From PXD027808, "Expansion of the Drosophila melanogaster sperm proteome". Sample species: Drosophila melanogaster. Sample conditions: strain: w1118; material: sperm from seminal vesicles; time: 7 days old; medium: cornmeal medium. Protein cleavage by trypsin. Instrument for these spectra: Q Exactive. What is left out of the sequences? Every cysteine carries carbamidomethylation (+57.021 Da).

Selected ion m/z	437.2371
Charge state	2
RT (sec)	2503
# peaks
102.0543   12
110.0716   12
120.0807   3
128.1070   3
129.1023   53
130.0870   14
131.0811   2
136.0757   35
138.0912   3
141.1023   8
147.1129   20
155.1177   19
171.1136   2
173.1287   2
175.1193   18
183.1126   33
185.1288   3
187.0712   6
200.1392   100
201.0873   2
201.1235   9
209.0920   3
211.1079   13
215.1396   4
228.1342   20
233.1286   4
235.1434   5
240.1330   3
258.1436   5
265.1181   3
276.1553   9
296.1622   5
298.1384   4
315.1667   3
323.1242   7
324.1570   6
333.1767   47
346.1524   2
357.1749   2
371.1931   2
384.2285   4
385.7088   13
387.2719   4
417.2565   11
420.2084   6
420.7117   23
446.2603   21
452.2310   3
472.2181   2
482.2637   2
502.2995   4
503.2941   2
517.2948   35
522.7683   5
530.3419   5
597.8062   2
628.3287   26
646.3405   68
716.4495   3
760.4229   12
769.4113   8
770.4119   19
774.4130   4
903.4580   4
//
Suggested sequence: NLEALGEK (confidence 99%)
Modified residues: none | Elemental formula: C37H64N10O14 | Calculated monoisotopic mass: 872.4603 Da | Precursor error: -0.8 ppm | Matched intensity: 58% | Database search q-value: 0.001 | Residues the ladder does not order: N1-L2
Peak annotations: imm E (102.0543), y1-H2O (129.1023), y1-NH3 (130.0870), y1 (147.1129), int(LG) (171.1136), int(AL) (185.1288), int(GE) (187.0712), a2 (200.1392), int(EA) (201.0873), b2-NH3 (211.1079), b2 (228.1342), y2-H2O (258.1436), y2 (276.1553), y3-H2O (315.1667), y3 (333.1767), b3 (357.1749), int(EALG) (371.1931), y4 (446.2603), y5 (517.2948), y6-H2O (628.3287), y6 (646.3405)